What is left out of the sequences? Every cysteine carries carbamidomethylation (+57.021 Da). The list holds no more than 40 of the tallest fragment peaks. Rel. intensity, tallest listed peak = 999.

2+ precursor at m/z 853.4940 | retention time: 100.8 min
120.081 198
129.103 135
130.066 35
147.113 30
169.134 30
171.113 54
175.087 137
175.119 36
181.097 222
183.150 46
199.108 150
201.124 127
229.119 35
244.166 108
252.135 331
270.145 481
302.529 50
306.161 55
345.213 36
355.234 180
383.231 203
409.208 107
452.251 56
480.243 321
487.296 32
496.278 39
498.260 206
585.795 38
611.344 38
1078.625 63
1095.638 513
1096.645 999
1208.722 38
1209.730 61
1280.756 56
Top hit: DLPTAIPEGLVIAATPK [good, 90%]
Formula: C78H132N18O24 | Calculated mass: 1704.9662 Da | Matched intensity: 58% | Bonds covered: 7 of 16 | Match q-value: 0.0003 | Neutral mass: 1704.973 Da | Order taken from the database: D1-L2, P3-A5, P7-I12
Interpreted peaks: y1-H2O at 129.103, y1 at 147.113, a2 at 201.124, b2 at 229.119, y2 at 244.166, internal PTA-H2O at 252.135, internal PTA at 270.145, y3 at 345.213, internal VIAA at 355.234, internal LPTA at 383.231, b4-H2O at 409.208, b5-H2O at 480.243, y5 at 487.296, internal PEGLV at 496.278, b5 at 498.260, b6 at 611.344, y11-NH3 at 1078.625, y11 at 1095.638, y12 at 1208.722

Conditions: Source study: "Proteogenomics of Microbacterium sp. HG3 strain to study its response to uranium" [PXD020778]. The sample was prepared from Microbacterium sp. Proteolysis: trypsin. Instrument for these spectra: Q Exactive HF.